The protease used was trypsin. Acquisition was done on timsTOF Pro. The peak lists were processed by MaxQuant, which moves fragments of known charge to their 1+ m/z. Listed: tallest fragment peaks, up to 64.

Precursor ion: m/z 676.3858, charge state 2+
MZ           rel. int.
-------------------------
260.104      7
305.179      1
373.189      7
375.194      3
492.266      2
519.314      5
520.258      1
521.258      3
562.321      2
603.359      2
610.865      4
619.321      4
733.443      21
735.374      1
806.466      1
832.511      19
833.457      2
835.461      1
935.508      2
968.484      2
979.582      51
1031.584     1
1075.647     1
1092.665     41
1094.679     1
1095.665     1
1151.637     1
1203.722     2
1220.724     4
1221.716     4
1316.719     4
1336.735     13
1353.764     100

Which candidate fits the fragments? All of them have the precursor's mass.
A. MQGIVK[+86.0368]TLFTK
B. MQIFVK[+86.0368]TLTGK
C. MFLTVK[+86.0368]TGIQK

MQIFVK[+86.0368]TLTGK, listed as B.

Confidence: fairly high
Peak annotations:
b2	260.104
y3	305.179
b3	373.189
a4	492.266
y5	519.314
b4	520.258
internal-FVK[+86.0368]T	562.321
y10 2+	610.865
b5	619.321
y6	733.443
y7	832.511
b6	833.457
y8	979.582
y9-NH3	1075.647
y9	1092.665
y10	1220.724